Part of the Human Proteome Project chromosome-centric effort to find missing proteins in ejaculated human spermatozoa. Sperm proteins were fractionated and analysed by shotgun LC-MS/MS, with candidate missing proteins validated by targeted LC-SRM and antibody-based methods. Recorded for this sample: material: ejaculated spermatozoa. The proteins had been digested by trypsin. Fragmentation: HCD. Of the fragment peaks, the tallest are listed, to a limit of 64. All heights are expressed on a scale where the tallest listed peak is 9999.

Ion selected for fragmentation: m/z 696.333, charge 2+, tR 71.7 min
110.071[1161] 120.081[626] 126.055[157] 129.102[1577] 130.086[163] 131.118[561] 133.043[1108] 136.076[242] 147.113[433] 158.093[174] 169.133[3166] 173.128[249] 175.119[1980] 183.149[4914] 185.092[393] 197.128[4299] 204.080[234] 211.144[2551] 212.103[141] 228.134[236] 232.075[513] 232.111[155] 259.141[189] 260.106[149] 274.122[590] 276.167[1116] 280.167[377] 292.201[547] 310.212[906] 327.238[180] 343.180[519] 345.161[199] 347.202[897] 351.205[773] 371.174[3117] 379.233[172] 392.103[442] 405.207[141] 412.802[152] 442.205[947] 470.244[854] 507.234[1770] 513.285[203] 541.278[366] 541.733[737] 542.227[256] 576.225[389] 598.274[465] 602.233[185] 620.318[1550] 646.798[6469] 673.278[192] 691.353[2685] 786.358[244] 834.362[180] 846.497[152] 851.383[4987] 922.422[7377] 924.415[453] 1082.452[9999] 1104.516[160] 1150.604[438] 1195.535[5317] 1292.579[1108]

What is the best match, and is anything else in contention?
VPLC[+57.0215]AC[+57.0215]ALC[+57.0215]ATR [secure, 99%]

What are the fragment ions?
Imm-C(cam)	133.043
y1-NH3	158.093
a2	169.133
y1	175.119
int. PL-CO	183.149
b2	197.128
int. C[+57.0215]A-CO	204.080
int. PL	211.144
int. C[+57.0215]A	232.075
y2-NH3	259.141
int. LC[+57.0215]	274.122
y2	276.167
b3-H2O	292.201
b3	310.212
int. LC[+57.0215]A	345.161
y3	347.202
int. PLC[+57.0215]	371.174
int. C[+57.0215]AC[+57.0215]	392.103
b4	470.244
y4	507.234
a5	513.285
b5	541.278
y9^2+	541.733
y10^2+	598.274
y5	620.318
y11^2+	646.798
int. PLC[+57.0215]AC[+57.0215]A	673.278
y6	691.353
y7-NH3	834.362
y7	851.383
y8	922.422
y9	1082.452
y10	1195.535
y11	1292.579

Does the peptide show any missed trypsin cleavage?
None present.

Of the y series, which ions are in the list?
y1, y2, y3, y4, y5, y6, y7, y8, y9, y10 and y11.

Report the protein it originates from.
F-box only protein 24 (FBXO24, O75426), residues 460 to 471.

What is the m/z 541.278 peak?
The peak at m/z 541.278 comes from b5, that is, the first 5 residues (VPLCA), charge 1+.